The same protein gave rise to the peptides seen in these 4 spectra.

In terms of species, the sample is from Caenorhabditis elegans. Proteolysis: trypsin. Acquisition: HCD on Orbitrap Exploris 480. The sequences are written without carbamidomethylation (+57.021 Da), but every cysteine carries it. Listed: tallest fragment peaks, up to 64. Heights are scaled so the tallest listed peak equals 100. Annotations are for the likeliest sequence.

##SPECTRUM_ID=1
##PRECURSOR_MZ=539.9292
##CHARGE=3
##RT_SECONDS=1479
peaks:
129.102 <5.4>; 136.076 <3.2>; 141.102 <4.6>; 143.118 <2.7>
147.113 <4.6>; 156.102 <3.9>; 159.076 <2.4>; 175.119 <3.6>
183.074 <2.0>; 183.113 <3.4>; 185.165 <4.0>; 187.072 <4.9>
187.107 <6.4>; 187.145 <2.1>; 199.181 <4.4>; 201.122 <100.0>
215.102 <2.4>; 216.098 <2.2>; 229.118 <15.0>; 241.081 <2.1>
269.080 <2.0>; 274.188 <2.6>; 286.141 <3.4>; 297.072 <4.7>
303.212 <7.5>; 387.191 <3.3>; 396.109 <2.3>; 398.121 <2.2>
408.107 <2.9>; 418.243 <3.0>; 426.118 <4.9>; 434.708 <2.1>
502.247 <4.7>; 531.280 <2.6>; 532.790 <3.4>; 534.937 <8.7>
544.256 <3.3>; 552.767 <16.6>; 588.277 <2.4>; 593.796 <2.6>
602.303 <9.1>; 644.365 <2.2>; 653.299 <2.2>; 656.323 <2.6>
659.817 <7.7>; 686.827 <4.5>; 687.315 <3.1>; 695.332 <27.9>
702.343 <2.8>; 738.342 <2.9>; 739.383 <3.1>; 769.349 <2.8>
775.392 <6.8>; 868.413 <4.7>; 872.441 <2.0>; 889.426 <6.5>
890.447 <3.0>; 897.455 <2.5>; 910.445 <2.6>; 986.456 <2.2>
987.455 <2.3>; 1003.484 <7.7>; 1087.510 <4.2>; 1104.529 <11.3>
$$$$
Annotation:
| m/z | ion |
|---|---|
| 147.113 | y1 |
| 303.212 | y2 |
| 418.243 | y3 |
| 775.392 | y6 |
| 889.426 | y7 |
| 1003.484 | y8 |
| 502.247 | y8^2 |
| 1104.529 | y9 |
| 552.767 | y9^2 |
| 602.303 | y10^2 |
| 659.817 | y11^2 |
| 695.332 | y12^2 |
| 229.118 | b2 |
| 129.102 | y1-H2O |
| 986.456 | y8-NH3 |
| 1087.510 | y9-NH3 |
| 544.256 | y9-NH3^2 |
| 593.796 | y10-NH3^2 |
| 686.827 | y12-NH3^2 |
| 201.122 | a2 |
| 159.076 | int AD-CO |
| 187.072 | int AD |
| 187.107 | int DV-CO |
| 215.102 | int DV |
| 216.098 | int TN |
| 286.141 | int ADV |
| 387.191 | int ADVT |
| 987.455 | y8-NH3 isotope |
Candidates:
- DIADVTNNDEIDRK (99%)

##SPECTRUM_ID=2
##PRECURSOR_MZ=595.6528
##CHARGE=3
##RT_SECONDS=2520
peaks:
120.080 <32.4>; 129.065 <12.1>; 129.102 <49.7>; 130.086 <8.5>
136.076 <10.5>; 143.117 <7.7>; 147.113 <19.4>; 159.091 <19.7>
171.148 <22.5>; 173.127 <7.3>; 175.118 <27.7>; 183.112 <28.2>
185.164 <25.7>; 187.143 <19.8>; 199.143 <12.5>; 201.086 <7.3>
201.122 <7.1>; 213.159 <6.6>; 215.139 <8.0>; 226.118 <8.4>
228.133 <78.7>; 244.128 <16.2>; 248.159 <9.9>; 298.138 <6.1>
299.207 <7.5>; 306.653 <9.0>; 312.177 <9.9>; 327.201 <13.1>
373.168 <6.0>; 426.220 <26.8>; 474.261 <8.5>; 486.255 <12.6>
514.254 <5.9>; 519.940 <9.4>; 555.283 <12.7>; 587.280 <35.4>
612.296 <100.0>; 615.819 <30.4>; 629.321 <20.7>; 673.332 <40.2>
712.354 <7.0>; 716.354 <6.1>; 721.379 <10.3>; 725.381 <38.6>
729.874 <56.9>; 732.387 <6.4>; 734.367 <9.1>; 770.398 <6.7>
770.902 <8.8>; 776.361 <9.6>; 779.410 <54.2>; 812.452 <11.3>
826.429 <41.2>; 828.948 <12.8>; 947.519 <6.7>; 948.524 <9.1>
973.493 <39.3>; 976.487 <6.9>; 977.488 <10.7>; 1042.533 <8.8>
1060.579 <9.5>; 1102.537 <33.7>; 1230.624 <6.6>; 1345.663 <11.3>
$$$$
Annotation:
| m/z | ion |
|---|---|
| 175.118 | y1 |
| 312.177 | y2 |
| 426.220 | y3 |
| 612.296 | y4 |
| 306.653 | y4^2 |
| 725.381 | y5 |
| 826.429 | y6 |
| 973.493 | y7 |
| 1102.537 | y8 |
| 1230.624 | y9 |
| 615.819 | y9^2 |
| 1345.663 | y10 |
| 673.332 | y10^2 |
| 729.874 | y11^2 |
| 779.410 | y12^2 |
| 519.940 | y12^3 |
| 828.948 | y13^2 |
| 129.065 | b2 |
| 228.133 | b3 |
| 327.201 | b4 |
| 812.452 | b8 |
| 298.138 | y4-NH3^2 |
| 770.398 | y12-H2O^2 |
| 770.902 | y12-NH3^2 |
| 299.207 | a4 |
| 171.148 | int VV-CO |
| 185.164 | int VI-CO |
| 187.143 | int TI-CO |
| 199.143 | int VV |
| 213.159 | int VI |
| 215.139 | int TI |
| 244.128 | int DK |
| 373.168 | int DKE |
| 486.255 | int IDKE |
| 120.080 | immonium F |
| 159.091 | immonium W |
Candidates:
- GAVVIDKEFTIWNHR (99%)

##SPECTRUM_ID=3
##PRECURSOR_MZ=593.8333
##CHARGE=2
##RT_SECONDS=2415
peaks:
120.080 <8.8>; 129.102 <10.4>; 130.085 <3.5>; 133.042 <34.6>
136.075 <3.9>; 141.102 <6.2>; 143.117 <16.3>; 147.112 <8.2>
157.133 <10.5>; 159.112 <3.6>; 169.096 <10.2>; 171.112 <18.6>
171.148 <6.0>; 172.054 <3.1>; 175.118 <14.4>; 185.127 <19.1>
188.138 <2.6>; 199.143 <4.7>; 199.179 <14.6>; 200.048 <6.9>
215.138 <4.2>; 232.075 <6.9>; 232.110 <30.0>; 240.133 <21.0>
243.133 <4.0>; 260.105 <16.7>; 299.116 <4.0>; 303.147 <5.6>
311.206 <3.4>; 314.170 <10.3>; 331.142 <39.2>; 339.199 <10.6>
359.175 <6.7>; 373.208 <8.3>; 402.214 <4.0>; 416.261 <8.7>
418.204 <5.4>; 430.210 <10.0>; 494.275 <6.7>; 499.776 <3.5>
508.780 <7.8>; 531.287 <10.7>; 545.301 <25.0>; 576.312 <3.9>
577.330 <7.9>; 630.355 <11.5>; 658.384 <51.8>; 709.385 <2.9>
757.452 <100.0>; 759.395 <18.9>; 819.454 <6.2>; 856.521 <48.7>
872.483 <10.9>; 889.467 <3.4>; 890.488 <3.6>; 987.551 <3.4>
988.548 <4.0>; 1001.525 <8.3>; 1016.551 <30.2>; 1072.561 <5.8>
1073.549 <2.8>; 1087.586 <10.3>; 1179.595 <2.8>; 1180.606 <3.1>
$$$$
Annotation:
| m/z | ion |
|---|---|
| 175.118 | y1 |
| 416.261 | y3 |
| 545.301 | y4 |
| 658.384 | y5 |
| 757.452 | y6 |
| 856.521 | y7 |
| 1016.551 | y8 |
| 508.780 | y8^2 |
| 1087.586 | y9 |
| 171.112 | b2 |
| 331.142 | b3 |
| 430.210 | b4 |
| 499.776 | y8-H2O^2 |
| 143.117 | a2 |
| 303.147 | a3 |
| 402.214 | a4 |
| 171.148 | int VV-CO |
| 199.143 | int VV |
| 215.138 | int LE-CO |
| 232.075 | int AC |
| 232.110 | int CV-CO |
| 243.133 | int LE |
| 260.105 | int CV |
| 359.175 | int CVV |
| 133.042 | immonium C(cam) |
Candidates:
- VACVVLEQLR (99%)

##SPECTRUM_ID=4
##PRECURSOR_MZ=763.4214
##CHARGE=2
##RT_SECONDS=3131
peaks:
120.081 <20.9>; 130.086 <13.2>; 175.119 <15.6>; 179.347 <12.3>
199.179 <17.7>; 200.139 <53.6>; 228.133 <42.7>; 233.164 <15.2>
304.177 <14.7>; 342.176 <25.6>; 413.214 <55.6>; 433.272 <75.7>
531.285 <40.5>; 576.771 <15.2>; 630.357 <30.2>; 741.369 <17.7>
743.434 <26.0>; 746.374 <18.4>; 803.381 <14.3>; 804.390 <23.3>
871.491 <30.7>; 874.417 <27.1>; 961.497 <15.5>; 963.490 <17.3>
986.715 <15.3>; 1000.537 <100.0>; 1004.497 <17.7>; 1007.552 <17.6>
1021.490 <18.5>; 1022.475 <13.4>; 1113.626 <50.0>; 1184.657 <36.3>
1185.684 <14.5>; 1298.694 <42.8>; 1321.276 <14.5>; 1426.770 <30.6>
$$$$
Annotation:
| m/z | ion |
|---|---|
| 175.119 | y1 |
| 531.285 | y4 |
| 630.357 | y5 |
| 743.434 | y6 |
| 871.491 | y7 |
| 1000.537 | y8 |
| 1113.626 | y9 |
| 1184.657 | y10 |
| 1298.694 | y11 |
| 228.133 | b2 |
| 342.176 | b3 |
| 413.214 | b4 |
| 200.139 | a2 |
Candidates:
- NLNAIEQLVEVQR (99%)

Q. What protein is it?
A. Cell death abnormality protein 12 (ced-12, Q8STE5).

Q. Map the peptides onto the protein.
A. GAVVIDKEFTIWNHR (24-38), NLNAIEQLVEVQR (313-325), VACVVLEQLR (473-482), DIADVTNNDEIDRK (610-623).

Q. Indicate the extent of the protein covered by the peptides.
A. A total of 52 of 731 residues (7%).